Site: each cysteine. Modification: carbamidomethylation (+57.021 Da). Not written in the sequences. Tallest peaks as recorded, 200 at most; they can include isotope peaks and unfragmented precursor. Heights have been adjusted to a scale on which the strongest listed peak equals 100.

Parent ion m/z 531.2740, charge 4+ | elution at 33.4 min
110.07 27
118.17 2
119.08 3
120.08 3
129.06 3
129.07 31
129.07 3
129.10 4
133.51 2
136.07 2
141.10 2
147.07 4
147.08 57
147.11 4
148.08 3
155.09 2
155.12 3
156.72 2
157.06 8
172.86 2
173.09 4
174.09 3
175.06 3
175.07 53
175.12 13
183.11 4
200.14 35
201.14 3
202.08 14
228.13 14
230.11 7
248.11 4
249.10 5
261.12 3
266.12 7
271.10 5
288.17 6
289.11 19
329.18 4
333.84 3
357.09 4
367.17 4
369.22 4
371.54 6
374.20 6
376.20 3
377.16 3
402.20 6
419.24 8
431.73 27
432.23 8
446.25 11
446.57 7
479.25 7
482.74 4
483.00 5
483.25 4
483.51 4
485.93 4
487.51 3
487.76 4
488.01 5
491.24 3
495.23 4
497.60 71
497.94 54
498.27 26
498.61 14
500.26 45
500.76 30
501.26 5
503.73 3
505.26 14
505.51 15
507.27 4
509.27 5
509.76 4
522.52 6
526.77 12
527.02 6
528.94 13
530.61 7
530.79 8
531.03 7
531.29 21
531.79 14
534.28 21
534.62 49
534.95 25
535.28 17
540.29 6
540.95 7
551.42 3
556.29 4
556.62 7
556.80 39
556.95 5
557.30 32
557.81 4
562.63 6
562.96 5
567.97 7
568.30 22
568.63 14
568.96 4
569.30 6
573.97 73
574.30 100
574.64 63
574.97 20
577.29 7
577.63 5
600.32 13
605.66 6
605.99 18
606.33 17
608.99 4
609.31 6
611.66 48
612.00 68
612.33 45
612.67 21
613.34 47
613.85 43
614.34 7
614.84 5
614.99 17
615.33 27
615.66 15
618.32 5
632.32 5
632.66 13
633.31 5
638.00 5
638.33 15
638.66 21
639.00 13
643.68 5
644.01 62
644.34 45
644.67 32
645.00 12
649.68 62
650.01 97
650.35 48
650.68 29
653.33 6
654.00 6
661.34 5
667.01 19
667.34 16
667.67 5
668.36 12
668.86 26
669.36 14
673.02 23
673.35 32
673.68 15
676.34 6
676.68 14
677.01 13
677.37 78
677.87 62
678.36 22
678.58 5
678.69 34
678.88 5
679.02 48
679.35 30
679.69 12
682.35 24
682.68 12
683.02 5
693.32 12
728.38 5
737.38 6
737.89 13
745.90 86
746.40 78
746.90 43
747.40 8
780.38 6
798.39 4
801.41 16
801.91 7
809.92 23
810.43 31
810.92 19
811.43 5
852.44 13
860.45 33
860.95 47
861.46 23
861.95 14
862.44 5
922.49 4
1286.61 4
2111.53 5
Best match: SSNLTQ[Deamidated]HQLLHTGERPFR, very likely; SSNLTQHQLLHTGERPFR at M+1, long shot
Deamidation and a 13C precursor both add about 1 Da.
Chemical formula: C91H144N30O29
Precursor mass error: -2.2 ppm
Matched intensity: 57%
Measured neutral mass: 2121.067 Da
Order not fixed by the main ion series: T12-E14, P16-F17
Annotation, assuming the first: 110.07 -> immonium H, 120.08 -> immonium F, 147.08 -> a2, 148.08 -> a2 isotope, 157.06 -> b2-18, 174.09 -> internal SN-28, 175.07 -> b2, 175.12 -> y1, 200.14 -> internal NL-28, 201.14 -> internal NL-28 isotope, 202.08 -> internal SN, 228.13 -> internal NL, 261.12 -> a3, 266.12 -> internal HQ, 271.10 -> b3-18, 288.17 -> y4(2+), 289.11 -> b3, 333.84 -> y8(3+), 371.54 -> y9(3+), 374.20 -> a4, 402.20 -> b4, 419.24 -> y3, 431.73 -> y7(2+), 432.23 -> y7(2+) isotope, 487.76 -> y16(4+), 488.01 -> y16(4+) isotope, 491.24 -> y8-18(2+), 497.60 -> y12(3+), 497.94 -> y12(3+) isotope, 498.27 -> y12(3+) 2nd isotope, 498.61 -> y12(3+) 3rd isotope, 500.26 -> y8(2+), 500.76 -> y8(2+) isotope, 501.26 -> y8(2+) 2nd isotope, 526.77 -> parent-18(4+), 527.02 -> parent-17(4+), 556.80 -> y9(2+), 557.30 -> y9(2+) isotope, 557.81 -> y9(2+) 2nd isotope, 574.30 -> y14(3+), 574.64 -> y14(3+) isotope, 574.97 -> y14(3+) 2nd isotope, 612.00 -> y15(3+), 612.33 -> y15(3+) isotope, 612.67 -> y15(3+) 2nd isotope, 613.34 -> y10(2+), 613.85 -> y10(2+) isotope, 614.34 -> y10(2+) 2nd isotope, 614.84 -> y10(2+) 3rd isotope, 650.01 -> y16(3+), 650.35 -> y16(3+) isotope, 650.68 -> y16(3+) 2nd isotope, 668.36 -> y11-18(2+), 668.86 -> y11-17(2+), 677.37 -> y11(2+), 677.87 -> y11(2+) isotope, 679.02 -> y17(3+), 679.35 -> y17(3+) isotope, 679.69 -> y17(3+) 2nd isotope, 737.38 -> y12-17(2+), 745.90 -> y12(2+), 746.40 -> y12(2+) isotope, 746.90 -> y12(2+) 2nd isotope, 747.40 -> y12(2+) 3rd isotope, 801.41 -> y13-18(2+), 801.91 -> y13-18(2+) isotope, 810.43 -> y13(2+), 810.92 -> y13(2+) isotope, 811.43 -> y13(2+) 2nd isotope, 852.44 -> b15(2+), 860.95 -> y14(2+), 861.46 -> y14(2+) isotope, 861.95 -> y14(2+) 2nd isotope, 862.44 -> y7

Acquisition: Origin (species): Homo sapiens. The method of fragmentation was HCD.